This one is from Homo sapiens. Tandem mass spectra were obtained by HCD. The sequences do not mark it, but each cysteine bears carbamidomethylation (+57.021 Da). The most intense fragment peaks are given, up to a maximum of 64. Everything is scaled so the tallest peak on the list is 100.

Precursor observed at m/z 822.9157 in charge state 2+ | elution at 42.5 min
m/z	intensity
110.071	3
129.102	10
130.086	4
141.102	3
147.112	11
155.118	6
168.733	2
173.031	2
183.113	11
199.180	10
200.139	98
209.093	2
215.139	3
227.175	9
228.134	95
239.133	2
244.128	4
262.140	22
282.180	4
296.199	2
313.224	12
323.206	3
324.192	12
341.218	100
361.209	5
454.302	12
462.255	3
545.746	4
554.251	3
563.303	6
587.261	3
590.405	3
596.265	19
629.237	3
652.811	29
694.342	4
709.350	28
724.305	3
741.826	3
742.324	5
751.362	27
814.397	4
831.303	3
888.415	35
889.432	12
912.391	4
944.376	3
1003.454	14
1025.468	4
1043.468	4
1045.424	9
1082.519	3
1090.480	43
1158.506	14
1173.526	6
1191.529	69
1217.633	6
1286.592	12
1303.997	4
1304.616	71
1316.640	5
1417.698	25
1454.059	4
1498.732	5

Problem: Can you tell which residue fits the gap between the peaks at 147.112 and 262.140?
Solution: With a residue mass of 115.027, aspartate (D) matches the gap of 115.028.

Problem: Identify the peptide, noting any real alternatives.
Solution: NLIITSDHGMTTVDK (confident, 99%)

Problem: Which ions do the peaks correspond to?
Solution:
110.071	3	imm(H)
129.102	10	y(1)-H2O
130.086	4	y(1)-NH3
141.102	3	none
147.112	11	y(1)
155.118	6	none
168.733	2	none
173.031	2	none
183.113	11	none
199.180	10	LI-CO internal
200.139	98	a(2)
209.093	2	none
215.139	3	IT internal
227.175	9	LI internal
228.134	95	b(2)
239.133	2	none
244.128	4	y(2)-H2O
262.140	22	y(2)
282.180	4	none
296.199	2	none
313.224	12	a(3)
323.206	3	b(3)-H2O
324.192	12	b(3)-NH3
341.218	100	b(3)
361.209	5	y(3)
454.302	12	b(4)
462.255	3	y(4)
545.746	4	y(10)++
554.251	3	none
563.303	6	y(5)
587.261	3	y(11)-H2O++
590.405	3	none
596.265	19	y(11)++
629.237	3	none
652.811	29	y(12)++
694.342	4	y(6)
709.350	28	y(13)++
724.305	3	none
741.826	3	none
742.324	5	none
751.362	27	y(7)
814.397	4	p-NH3++
831.303	3	none
888.415	35	y(8)
889.432	12	none
912.391	4	none
944.376	3	none
1003.454	14	y(9)
1025.468	4	none
1043.468	4	none
1045.424	9	none
1082.519	3	b(10)
1090.480	43	y(10)
1158.506	14	none
1173.526	6	y(11)-H2O
1191.529	69	y(11)
1217.633	6	none
1286.592	12	y(12)-H2O
1303.997	4	none
1304.616	71	y(12)
1316.640	5	none
1417.698	25	y(13)
1454.059	4	none
1498.732	5	b(14)

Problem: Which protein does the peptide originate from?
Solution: Ectonucleotide pyrophosphatase/phosphodiesterase family member 7 (ENPP7, Q6UWV6), residues 240 to 254.

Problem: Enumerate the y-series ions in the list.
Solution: y1, y2, y3, y4, y5, y6, y7, y8, y9, y10, y11, y12 and y13.

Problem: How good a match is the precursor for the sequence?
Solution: Theoretical m/z 822.9167; mass error -1.2 ppm.